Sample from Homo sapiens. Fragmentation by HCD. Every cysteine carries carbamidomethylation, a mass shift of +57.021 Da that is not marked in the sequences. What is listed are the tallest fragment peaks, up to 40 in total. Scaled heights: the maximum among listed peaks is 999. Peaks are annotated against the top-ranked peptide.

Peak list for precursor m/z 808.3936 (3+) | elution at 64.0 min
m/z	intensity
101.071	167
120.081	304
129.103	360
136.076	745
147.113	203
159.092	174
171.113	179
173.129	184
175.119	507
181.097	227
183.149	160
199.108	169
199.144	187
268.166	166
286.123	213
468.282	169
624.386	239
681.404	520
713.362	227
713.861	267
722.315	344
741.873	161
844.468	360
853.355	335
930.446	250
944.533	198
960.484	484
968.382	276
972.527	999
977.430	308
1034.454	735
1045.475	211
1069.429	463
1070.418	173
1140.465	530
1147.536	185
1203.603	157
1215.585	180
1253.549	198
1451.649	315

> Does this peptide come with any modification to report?
Yes, modified as follows: deamidation on Q20.

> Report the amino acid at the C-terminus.
Arginine (R)

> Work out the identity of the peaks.
175.119 y_1, 722.315 y_6, 853.355 y_7, 968.382 y_8, 1069.429 y_9, 1140.465 y_10, 1253.549 y_11, 1451.649 y_13, 624.386 b_6, 681.404 b_7, 844.468 b_8, 972.527 b_9, 944.533 a_9, 171.113 internal-AV, 181.097 internal-PT-H2O, 199.108 internal-PT, 101.071 imm Q, 136.076 imm Y

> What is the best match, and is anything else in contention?
RIPSAVGYQPTLATDMGTMQ[Deamidated]ER
Est. probability: 99%

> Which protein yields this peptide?
ATP synthase F(1) complex subunit beta, mitochondrial (ATP5F1B, P06576), residues 324 to 345.

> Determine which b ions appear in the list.
b6, b7, b8 and b9.

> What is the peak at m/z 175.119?
That peak, m/z 175.119, is y_1: the last residue (R), charge 1+.